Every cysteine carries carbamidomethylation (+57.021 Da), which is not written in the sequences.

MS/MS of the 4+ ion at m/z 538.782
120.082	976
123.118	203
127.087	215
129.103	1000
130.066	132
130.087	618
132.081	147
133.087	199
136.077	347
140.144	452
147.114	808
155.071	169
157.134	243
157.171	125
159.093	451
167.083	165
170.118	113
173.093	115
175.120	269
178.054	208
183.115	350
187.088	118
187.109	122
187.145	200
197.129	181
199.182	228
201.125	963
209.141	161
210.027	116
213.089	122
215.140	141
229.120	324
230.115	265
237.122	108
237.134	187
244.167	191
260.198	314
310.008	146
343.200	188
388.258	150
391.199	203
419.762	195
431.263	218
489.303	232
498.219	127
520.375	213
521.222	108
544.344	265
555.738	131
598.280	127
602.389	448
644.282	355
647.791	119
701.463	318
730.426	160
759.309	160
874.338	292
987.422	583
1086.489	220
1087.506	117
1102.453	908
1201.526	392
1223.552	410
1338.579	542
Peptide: LDLDDGRWEDVHVITGALK (confidence 0.90)
Theoretical neutral mass: 2151.0960 Da
Bonds covered: 8 of 18
Protein match: Rho GTPase-activating protein 27 (ARHGAP27, Q6ZUM4)
Residues: 754-772
Species: Homo sapiens
Order not fixed by the main ion series: L1-D2, L3-V11, G16-A17
Ions assigned: 147.11 y1+ | 260.20 y2+ | 388.26 y4+ | 489.30 y5+ | 602.39 y6+ | 701.46 y7+ | 419.76 y8++ | 229.12 b2+ | 129.10 y1-H2O+ | 130.09 y1-NH3+ | 201.13 a2+ | 230.12 internal TGA | 343.20 internal ITGA | 159.09 imm W

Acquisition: The sample comes from Homo sapiens. The sample: strain: Jurkat clone E6-1; material: cells; medium: RPMI-1640 with 10% FBS. The digestion used trypsin. Mass spectrometer used: Q Exactive. Fragment peaks have been charge-reduced to 1+ wherever their charge could be determined.